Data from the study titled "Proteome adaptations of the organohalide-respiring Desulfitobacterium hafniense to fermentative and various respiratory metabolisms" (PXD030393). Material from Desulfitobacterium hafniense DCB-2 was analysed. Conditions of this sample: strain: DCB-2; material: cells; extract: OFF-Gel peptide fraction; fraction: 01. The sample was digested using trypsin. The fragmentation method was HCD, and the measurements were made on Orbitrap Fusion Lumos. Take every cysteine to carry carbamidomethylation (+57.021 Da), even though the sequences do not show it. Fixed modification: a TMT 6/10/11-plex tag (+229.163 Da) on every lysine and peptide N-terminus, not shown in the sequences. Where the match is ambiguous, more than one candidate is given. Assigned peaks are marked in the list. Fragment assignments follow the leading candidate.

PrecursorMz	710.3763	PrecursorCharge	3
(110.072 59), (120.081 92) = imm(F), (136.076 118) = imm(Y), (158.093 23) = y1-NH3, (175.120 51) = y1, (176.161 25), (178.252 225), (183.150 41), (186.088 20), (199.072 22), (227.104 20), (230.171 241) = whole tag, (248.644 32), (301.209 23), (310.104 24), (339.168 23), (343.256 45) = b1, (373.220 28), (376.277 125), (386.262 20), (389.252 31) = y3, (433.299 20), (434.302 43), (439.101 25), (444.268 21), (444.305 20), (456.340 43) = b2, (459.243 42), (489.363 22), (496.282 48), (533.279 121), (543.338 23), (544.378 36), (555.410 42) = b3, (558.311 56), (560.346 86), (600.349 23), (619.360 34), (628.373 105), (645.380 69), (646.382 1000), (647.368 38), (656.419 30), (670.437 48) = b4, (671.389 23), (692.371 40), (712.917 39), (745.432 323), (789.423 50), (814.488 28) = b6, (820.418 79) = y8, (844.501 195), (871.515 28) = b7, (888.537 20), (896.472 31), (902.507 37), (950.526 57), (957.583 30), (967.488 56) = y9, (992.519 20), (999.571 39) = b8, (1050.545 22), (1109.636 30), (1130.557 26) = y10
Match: LLVDSGGQYFGGTTDITR
Estimated probability: 0.99
PTMs: only the fixed ones | Chemical formula: C91[13C]4H150N23[15N]O31 | Monoisotopic mass: 2128.1003 Da | Matched intensity: 22% | Bond coverage: 11 of 17 | Protein: Peptidase M24 (Dhaf_4587, B8FWU0) | Precursor neutral mass: 2128.107 Da